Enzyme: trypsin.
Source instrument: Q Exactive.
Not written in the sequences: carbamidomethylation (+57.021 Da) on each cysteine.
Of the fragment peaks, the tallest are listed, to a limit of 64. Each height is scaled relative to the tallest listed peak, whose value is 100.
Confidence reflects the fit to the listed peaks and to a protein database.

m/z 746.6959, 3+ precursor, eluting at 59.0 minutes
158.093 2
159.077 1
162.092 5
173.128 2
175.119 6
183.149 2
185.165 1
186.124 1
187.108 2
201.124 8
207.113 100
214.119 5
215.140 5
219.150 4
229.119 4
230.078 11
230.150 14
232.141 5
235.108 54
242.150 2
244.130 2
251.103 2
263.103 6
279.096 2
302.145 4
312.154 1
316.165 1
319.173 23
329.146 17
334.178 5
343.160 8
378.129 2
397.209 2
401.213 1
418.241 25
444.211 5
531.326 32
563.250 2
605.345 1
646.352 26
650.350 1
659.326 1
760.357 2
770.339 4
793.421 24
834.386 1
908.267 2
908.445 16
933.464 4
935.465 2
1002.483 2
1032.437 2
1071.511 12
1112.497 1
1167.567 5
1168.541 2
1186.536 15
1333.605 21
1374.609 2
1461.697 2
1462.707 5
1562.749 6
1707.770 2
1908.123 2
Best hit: SFVNDITKFDYDFDLVSGR, 99%
Formula: C102H148N24O33 | Share of listed intensity explained: 90% | Cleavages seen: 16 of 18 | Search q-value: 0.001 | Order not shown by the fragments: S1-F2, N4-D5
Peak labels:
158.093 2 y1-17
159.077 1 ?
162.092 5 ?
173.128 2 ?
175.119 6 y1
183.149 2 ?
185.165 1 ?
186.124 1 int VN-28
187.108 2 int VS
201.124 8 int DI-28
207.113 100 a2
214.119 5 int VN
215.140 5 int IT
219.150 4 ?
229.119 4 int DI
230.078 11 int ND
230.150 14 int TK
232.141 5 y2
235.108 54 b2
242.150 2 ?
244.130 2 int VSG
251.103 2 int DY-28
263.103 6 int FD
279.096 2 int DY
302.145 4 y3-17
312.154 1 ?
316.165 1 b3-18
319.173 23 y3
329.146 17 int VND
334.178 5 b3
343.160 8 int NDI
378.129 2 int DFD
397.209 2 ?
401.213 1 y4-17
418.241 25 y4
444.211 5 int NDIT
531.326 32 y5
563.250 2 b5
605.345 1 ?
646.352 26 y6
650.350 1 ?
659.326 1 ?
760.357 2 b7-17
770.339 4 ?
793.421 24 y7
834.386 1 ?
908.267 2 ?
908.445 16 y8
933.464 4 ?
935.465 2 ?
1002.483 2 y17^2
1032.437 2 ?
1071.511 12 y9
1112.497 1 ?
1167.567 5 b10
1168.541 2 ?
1186.536 15 y10
1333.605 21 y11
1374.609 2 ?
1461.697 2 y12
1462.707 5 ?
1562.749 6 y13
1707.770 2 b14
1908.123 2 ?